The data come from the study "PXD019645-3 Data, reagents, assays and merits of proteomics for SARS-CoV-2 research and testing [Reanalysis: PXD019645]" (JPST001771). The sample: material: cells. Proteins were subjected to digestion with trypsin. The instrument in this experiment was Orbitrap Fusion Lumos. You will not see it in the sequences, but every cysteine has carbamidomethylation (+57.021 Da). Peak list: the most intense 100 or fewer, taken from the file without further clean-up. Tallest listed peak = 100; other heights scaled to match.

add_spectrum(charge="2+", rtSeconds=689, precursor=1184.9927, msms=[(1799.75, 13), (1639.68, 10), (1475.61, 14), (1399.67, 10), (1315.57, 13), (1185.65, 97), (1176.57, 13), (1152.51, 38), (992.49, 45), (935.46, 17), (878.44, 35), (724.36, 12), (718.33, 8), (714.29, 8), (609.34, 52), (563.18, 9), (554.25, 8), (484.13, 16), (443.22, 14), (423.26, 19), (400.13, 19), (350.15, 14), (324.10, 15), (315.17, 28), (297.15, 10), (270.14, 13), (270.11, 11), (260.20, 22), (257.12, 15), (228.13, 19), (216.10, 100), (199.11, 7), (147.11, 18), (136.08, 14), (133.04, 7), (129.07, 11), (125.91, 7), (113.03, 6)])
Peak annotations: 147.11 y1; 260.20 y2; 423.26 y3; 609.34 y4; 724.36 y5; 878.44 y7; 935.46 y8; 992.49 y9; 1152.51 y10; 1315.57 y11; 1475.61 y12; 216.10 b2; 315.17 b3; 443.22 b4; 297.15 b3-H2O; 554.25 b5-NH3; 714.29 b6-NH3; 228.13 internal VQ; 257.12 internal QQ; 270.11 internal PGD; 324.10 internal CY; 350.15 internal WY; 484.13 internal CYC; 133.04 Imm-C(cam); 136.08 Imm-Y
Candidate sequences:
* TNVQQCYCYCGGPGDWYLK, probability 0.99
Modifications: only the fixed ones
Share of listed intensity explained: 72%
Bonds covered: 14 of 18
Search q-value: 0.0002
Precursor neutral mass: 2367.971 Da
Order not fixed by the main ion series: T1-N2, Q5-Y7, P13-G14